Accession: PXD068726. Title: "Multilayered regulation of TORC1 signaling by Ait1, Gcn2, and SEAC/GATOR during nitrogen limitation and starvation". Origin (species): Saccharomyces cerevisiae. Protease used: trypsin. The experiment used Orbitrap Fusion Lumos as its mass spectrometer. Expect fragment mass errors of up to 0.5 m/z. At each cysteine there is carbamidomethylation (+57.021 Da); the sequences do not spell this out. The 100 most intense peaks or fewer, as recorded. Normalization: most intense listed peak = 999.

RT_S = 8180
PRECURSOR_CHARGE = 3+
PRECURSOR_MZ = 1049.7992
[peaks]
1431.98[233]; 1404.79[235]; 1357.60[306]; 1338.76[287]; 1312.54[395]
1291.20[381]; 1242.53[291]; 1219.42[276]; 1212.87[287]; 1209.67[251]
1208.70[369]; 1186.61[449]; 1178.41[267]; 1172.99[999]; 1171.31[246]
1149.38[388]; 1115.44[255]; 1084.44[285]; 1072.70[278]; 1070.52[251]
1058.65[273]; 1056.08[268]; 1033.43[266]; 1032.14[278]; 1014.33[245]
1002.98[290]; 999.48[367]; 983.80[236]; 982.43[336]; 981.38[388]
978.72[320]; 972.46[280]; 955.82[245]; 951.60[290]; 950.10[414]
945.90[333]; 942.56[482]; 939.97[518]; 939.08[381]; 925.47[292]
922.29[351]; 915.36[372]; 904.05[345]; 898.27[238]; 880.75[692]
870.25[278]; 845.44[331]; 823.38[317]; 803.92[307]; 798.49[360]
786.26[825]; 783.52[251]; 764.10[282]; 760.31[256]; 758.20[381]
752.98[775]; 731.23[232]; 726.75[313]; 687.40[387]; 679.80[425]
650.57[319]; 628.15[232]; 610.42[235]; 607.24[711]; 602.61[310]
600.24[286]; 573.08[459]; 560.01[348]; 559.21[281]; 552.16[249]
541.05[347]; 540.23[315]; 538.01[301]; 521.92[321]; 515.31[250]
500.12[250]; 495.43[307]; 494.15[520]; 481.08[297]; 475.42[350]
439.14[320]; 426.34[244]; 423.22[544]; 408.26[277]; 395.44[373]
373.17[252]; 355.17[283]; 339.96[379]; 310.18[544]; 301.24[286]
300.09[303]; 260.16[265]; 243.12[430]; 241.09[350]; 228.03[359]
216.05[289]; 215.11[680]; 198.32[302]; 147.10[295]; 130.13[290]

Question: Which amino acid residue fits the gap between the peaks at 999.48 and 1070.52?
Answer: The gap is 71.04, which matches alanine (A), residue mass 71.04.

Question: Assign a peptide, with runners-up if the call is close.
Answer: LEGADDRLEADDS[+79.9663]DDLENIDSGDLALYK
Probability: 0.85
Alternative assignments: LEGADDRLEADDSDDLENIDS[+79.9663]GDLALYK - 0.10

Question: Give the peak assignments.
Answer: 607.24: y5, 215.11: a2, 310.18: y2, 423.22: y3, 494.15: y4, 243.12: b2, 981.38: y9, 1208.70: y11, 999.48: b9, 300.09: b3, 147.10: y1, 1084.44: b19²⁺, 870.25: b8, 1209.67: y11 13C, 783.52: y14²⁺, 1070.52: b10, 500.12: b9²⁺

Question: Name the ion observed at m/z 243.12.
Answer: mz=243.12; ion=b2; description=the first 2 residues (LE), charge 1+

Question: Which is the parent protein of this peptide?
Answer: Translation machinery-associated protein 17 (TMA17, Q12513), residues 56 to 83.

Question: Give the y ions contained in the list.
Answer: y1, y2, y3, y4, y5, y9, y11 and y14.

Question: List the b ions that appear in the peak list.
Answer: b2, b3, b8, b9, b10 and b19.